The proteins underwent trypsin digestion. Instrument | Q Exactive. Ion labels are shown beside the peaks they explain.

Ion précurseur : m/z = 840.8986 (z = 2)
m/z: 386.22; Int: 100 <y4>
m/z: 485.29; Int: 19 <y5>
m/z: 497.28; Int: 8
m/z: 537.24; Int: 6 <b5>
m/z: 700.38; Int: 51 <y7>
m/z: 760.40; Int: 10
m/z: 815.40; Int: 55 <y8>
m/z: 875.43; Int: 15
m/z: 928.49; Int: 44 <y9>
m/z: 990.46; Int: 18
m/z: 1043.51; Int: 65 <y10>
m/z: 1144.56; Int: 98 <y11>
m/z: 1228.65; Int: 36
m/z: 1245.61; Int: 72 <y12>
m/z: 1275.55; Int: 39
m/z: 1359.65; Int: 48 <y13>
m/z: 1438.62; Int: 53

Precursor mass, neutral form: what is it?
1679.783 Da, calculated as (m/z − 1.00728) × 2.

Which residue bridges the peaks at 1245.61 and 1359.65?
The gap is 114.04, which matches asparagine (N), residue mass 114.04.

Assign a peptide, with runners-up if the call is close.
1) ASYNTTDLDSQVPGGR (confidence 99%)